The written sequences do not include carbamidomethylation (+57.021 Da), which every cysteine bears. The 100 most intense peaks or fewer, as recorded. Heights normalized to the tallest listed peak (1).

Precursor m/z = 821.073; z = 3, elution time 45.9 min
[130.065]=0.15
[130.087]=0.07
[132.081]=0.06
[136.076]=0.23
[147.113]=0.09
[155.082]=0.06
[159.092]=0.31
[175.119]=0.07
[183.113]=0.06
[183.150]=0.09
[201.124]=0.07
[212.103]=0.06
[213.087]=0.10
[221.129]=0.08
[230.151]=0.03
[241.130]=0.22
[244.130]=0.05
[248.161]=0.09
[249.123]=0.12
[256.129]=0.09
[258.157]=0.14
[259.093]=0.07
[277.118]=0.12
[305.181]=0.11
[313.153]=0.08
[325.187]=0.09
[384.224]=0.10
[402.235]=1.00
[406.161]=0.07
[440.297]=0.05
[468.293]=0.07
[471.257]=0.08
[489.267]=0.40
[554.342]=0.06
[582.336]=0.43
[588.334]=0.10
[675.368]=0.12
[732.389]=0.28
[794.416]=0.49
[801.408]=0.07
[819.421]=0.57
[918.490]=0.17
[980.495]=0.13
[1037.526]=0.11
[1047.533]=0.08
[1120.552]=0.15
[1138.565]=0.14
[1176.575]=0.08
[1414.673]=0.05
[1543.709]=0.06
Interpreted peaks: 130.087 (y1-NH3) | 147.113 (y1) | 155.082 (internal PG) | 159.092 (W immonium) | 212.103 (internal NP) | 213.087 (internal PD) | 221.129 (internal TF-CO) | 230.151 (y2-H2O) | 241.130 (b2-NH3) | 244.130 (internal VSG) | 248.161 (y2) | 249.123 (internal TF) | 256.129 (internal PGT) | 258.157 (b2) | 259.093 (internal EE) | 277.118 (internal FE) | 305.181 (y3) | 325.187 (internal PIN) | 384.224 (y4-H2O) | 402.235 (y4) | 406.161 (internal FEE) | 440.297 (a4) | 468.293 (b4) | 471.257 (y5-H2O) | 489.267 (y5) | 554.342 (a5) | 582.336 (b5) | 588.334 (y6) | 675.368 (y7) | 732.389 (y8) | 794.416 (b7) | 801.408 (y9-H2O) | 819.421 (y9) | 918.490 (y10) | 980.495 (b8) | 1037.526 (b9) | 1047.533 (y11) | 1120.552 (b10-H2O) | 1138.565 (b10) | 1176.575 (y12) | 1414.673 (b12) | 1543.709 (b13)
Sequences that fit:
  TRPINPDWGTFEEVSGSVSPGTK - 99%
Formula: C108H165N29O37
Calculated monoisotopic mass: 2460.1921 Da
Neutral mass: 2460.197 Da
Specificity: one end was not made by the enzyme

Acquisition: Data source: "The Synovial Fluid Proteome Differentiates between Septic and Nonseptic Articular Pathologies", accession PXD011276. The sample is from Equus caballus. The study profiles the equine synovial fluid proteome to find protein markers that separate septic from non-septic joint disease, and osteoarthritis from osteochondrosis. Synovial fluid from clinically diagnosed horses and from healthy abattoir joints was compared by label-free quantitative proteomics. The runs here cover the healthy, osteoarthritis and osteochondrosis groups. Experimental condition: material: synovial fluid; health: healthy; collection: post mortem, abattoir; extract: ProteoMiner low-abundance protein enrichment, on-bead tryptic digest. The enzyme used for digestion was trypsin. Run on Q Exactive.